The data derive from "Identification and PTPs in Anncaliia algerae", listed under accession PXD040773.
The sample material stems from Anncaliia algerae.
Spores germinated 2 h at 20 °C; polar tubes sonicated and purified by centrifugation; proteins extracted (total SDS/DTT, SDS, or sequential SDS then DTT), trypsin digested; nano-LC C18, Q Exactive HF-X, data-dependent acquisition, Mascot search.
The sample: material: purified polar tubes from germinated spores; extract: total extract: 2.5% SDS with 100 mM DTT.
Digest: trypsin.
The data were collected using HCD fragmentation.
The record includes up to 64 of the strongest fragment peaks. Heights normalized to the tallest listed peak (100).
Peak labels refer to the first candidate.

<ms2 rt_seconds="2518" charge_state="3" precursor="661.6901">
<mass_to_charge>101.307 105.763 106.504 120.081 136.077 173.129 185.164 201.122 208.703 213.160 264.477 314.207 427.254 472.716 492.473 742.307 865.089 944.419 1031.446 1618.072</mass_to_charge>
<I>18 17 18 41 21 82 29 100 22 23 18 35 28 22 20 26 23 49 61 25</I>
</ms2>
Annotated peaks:
944.42,y8
472.72,y8^2
1031.45,y9 +S
201.12,b2 +SL
314.21,b3 +L
173.13,a2
185.16,int. LV-CO
213.16,int. LV
427.25,int. LLEA
136.08,immonium Y
Assignment: SLLVLLEAISPDEGAYHR (tentative)